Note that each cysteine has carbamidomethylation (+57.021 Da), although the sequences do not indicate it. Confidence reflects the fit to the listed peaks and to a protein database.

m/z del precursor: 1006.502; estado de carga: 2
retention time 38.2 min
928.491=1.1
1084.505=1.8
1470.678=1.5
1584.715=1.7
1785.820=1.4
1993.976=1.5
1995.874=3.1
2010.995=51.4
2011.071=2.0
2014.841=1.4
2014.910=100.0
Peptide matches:
- LISEDKEIPFYGDGTTAR: 60%
- other: 40%
Neutral mass: 2010.989 Da
Peak labels: b8 at 928.49; y10 at 1084.51; y16 at 1785.82

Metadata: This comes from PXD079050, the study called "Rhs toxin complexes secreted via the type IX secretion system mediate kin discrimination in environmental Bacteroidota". The specimen is from Chryseobacterium nematophagum. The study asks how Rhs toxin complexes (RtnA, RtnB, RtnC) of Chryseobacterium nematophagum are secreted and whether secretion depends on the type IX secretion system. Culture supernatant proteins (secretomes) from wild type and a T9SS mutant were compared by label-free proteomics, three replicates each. Sample details: material: culture supernatant (secreted proteins); time: overnight culture; extract: TCA precipitation. The proteins underwent trypsin digestion. The measurements were made on timsTOF HT.